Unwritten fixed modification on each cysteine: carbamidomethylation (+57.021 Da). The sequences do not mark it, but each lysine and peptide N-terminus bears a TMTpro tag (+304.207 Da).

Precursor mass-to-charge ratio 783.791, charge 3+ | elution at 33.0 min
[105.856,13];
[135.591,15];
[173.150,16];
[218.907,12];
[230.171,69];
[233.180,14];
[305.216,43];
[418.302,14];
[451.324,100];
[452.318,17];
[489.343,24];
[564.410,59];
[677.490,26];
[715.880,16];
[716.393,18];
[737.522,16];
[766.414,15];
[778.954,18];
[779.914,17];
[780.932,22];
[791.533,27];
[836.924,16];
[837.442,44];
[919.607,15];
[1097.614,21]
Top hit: KFEECQQNIIK, probability 99%
Modifications: only the fixed ones; Calculated mass: 2348.3344 Da; Bonds covered: 6 of 10; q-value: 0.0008; From protein: E3 SUMO-protein ligase RanBP2 (Ranbp2, Q9ERU9); Position in protein: 2865-2875; Measured neutral mass: 2348.351 Da
Explained peaks: 305.216 cleaved tag | 451.324 y1 | 564.410 y2 | 677.490 y3 | 715.880 b6(2+) | 737.522 b1 | 779.914 b7(2+) | 791.533 y4 | 836.924 b8(2+) | 919.607 y5

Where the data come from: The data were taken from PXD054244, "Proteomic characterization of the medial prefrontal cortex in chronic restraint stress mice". The sample analysed here came from Mus musculus. Medial prefrontal cortex lysed in SDS buffer with protease inhibitors, reduced with DTT, alkylated with iodoacetamide, acetone precipitated, digested, TMT labelled; LC-MS/MS on Orbitrap Fusion Lumos. Experimental condition: material: medial prefrontal cortex. The proteins underwent trypsin digestion. Spectra from Orbitrap Fusion Lumos.